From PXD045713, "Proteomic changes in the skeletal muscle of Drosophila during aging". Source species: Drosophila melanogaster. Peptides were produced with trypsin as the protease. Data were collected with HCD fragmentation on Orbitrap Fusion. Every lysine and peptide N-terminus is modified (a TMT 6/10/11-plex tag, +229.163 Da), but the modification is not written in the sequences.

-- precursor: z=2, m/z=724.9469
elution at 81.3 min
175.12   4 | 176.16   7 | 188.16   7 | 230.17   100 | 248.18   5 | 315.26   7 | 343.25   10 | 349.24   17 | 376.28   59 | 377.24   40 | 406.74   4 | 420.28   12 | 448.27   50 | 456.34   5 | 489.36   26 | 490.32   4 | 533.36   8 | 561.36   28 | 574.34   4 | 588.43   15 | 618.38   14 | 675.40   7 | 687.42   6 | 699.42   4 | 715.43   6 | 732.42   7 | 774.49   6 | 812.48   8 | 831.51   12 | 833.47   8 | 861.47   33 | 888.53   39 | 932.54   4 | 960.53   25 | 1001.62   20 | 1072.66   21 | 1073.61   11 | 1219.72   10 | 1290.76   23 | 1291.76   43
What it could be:
  FALGGGEVIK - firm, 99%
Molecular formula: C62[13C]8H115N13[15N]2O17 | Calculated monoisotopic mass: 1447.8804 Da | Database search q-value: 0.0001 | Source protein: 39 kDa FK506-binding nuclear protein (Fkbp39, P54397) | Residues: 298-307 | Protein's organism: Drosophila melanogaster | Stretches of unproven order: none
Fragment assignments: 230.17 -> intact tag, 376.28 -> y1, 448.27 -> b2, 377.24 -> b1, 888.53 -> y7, 861.47 -> b7, 561.36 -> b3, 489.36 -> y2, 960.53 -> b8, 1072.66 -> y9, 1001.62 -> y8, 349.24 -> a1, 588.43 -> y3, 618.38 -> b4, 831.51 -> y6, 420.28 -> a2, 833.47 -> a7, 533.36 -> a3, 675.40 -> b5, 732.42 -> b6, 774.49 -> y5, 932.54 -> a8